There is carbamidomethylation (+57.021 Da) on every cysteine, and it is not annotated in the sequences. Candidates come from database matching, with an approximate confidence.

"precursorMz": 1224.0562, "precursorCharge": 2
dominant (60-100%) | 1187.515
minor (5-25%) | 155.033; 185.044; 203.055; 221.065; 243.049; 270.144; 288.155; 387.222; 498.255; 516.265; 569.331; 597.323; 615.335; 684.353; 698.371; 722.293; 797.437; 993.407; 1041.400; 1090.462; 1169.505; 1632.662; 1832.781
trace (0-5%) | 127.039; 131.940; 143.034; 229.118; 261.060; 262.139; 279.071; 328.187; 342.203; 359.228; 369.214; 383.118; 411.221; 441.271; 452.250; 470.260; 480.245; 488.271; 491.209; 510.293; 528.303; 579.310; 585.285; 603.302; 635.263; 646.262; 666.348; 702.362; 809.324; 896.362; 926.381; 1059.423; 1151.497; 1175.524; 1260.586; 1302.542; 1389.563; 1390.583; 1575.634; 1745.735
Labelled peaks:
- y2 +DK, 262.139
- y5 +GGD, 491.209
- y7 +GS, 635.263
- y8 +S, 722.293
- y9 +S, 809.324
- y10 +S, 896.362
- y11 +P, 993.407
- y12 +P, 1090.462
- y13 +P, 1187.515
- y14 +D, 1302.542
- y15 +S, 1389.563
- y17 +GE, 1575.634
- y18 +G, 1632.662
- y19 +I, 1745.735
- y20 +S, 1832.781
- b3 +SSL, 288.155
- b4 +V, 387.222
- b5 +E, 516.265
- b6 +V, 615.335
- b7 +S, 702.362
- b13, 1260.586
- y13-H2O, 1169.505
- b3-H2O, 270.144
- b4-H2O, 369.214
- b5-H2O, 498.255
- b6-H2O, 597.323
- b7-H2O, 684.353
- b8-H2O, 797.437
- a4, 359.228
- a5, 488.271
- int(VE), 229.118
- int(VEV), 328.187
- int(LVE), 342.203
- int(LVEV), 441.271
Proposed peptides:
1. SSLVEVSIGGESDPPPSSSGSGGDDK (confidence 0.99)
Mods: none; Calculated monoisotopic mass: 2446.0983 Da; Error: -0.2 ppm; Explained intensity: 69%; Order taken from the database: S1-L3, G10-E11, G20-S21, G22-D24, D25-K26

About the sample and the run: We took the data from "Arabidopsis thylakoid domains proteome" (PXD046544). In terms of species, the sample is from Arabidopsis thaliana. Sample conditions: strain: Col-0; genotype: wild type; material: thylakoid stroma lamellae fraction. The proteins underwent trypsin digestion. MS2 spectra: HCD, acquired on Q Exactive.